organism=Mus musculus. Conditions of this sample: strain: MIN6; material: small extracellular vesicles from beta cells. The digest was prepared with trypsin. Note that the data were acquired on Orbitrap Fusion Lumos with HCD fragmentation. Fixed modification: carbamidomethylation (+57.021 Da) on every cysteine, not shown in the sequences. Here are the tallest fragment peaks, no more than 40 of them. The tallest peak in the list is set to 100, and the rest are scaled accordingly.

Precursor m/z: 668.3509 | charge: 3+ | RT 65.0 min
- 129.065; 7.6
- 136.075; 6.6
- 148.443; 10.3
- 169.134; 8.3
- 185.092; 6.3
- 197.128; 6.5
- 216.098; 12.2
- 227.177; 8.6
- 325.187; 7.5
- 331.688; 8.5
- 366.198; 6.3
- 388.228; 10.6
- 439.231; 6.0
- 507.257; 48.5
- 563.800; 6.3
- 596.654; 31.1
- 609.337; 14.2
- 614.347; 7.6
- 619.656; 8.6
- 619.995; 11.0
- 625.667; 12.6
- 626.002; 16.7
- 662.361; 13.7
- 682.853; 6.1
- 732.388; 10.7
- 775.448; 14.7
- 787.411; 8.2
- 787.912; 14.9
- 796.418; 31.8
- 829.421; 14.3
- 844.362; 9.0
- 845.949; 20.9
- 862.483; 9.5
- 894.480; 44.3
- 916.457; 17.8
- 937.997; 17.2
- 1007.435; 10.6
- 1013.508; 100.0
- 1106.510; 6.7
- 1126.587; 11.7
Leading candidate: GASPVQVTHLPSGYGLTYR, 99%
Modified residues: none
Monoisotopic mass: 2002.0272 Da
Precursor mass error: +1.8 ppm
Share of listed intensity explained: 80%
Bonds covered: 12 of 18
Taxon: Mus musculus
Order not fixed by the main ion series: G1-A2, T8-H9, G13-Y14, G15-L16, T17-R19
Peaks accounted for: b2 129.065 | Imm-Y 136.075 | PV-CO internal 169.134 | SP internal 185.092 | PV internal 197.128 | b3 216.098 | PVQ internal 325.187 | y3 439.231 | y9++ 507.257 | y10++ 563.800 | y16+++ 596.654 | y5 609.337 | y17+++ 625.667 | y17+++ isotope 626.002 | PVQVTH internal 662.361 | y12++ 682.853 | y13++ 732.388 | y14-H2O++ 787.411 | y14-H2O++ isotope 787.912 | y14++ 796.418 | y7 829.421 | y15++ 845.949 | y16++ 894.480 | y8 916.457 | y17++ 937.997 | y9 1013.508 | y10 1126.587